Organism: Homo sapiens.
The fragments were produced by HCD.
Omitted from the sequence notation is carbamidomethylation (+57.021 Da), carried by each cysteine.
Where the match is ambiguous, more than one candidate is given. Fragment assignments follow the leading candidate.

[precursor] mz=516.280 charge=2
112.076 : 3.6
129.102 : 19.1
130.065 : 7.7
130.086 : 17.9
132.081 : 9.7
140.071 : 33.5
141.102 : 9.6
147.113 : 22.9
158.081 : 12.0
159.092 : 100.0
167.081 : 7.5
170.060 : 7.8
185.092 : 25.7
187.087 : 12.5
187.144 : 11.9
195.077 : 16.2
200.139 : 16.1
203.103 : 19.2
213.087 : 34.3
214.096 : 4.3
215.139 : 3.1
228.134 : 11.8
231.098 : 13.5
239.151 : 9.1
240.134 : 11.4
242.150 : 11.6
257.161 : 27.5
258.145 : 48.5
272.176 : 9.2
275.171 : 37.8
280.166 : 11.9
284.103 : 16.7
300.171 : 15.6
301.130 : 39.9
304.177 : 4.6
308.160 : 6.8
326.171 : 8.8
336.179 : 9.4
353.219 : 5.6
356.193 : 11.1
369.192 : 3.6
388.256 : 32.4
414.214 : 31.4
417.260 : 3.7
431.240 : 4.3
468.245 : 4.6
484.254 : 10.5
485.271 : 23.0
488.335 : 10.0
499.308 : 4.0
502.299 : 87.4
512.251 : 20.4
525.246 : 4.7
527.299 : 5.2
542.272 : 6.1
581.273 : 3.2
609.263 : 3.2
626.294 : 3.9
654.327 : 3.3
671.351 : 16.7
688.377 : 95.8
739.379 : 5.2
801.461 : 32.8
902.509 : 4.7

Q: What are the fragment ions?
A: 147.113 y1; 275.171 y2; 388.256 y3; 502.299 y4; 688.377 y5; 801.461 y6; 902.509 y7; 231.098 b2; 129.102 y1-H2O; 130.086 y1-NH3; 257.161 y2-H2O; 258.145 y2-NH3; 485.271 y4-NH3; 671.351 y5-NH3; 336.179 y5-NH3(2+); 213.087 b2-H2O; 326.171 b3-H2O; 512.251 b4-H2O; 626.294 b5-H2O; 739.379 b6-H2O; 203.103 a2; 187.144 int TL-CO; 200.139 int NI-CO; 215.139 int TL; 228.134 int NI; 242.150 int IQ; 272.176 int LW-CO; 300.171 int LW; 301.130 int WN; 356.193 int NIQ; 414.214 int LWN; 527.299 int LWNI; 542.272 int WNIQ; 159.092 W immonium

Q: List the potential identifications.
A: ETLWNIQK - 0.99

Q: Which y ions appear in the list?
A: y1, y2, y3, y4, y5, y6 and y7.

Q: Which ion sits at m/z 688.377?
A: The peak at m/z 688.377 is y5: the last 5 residues (WNIQK), charge 1+.

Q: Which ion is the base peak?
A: Assignment for m/z 159.092: W immonium, i.e. the immonium ion of tryptophan.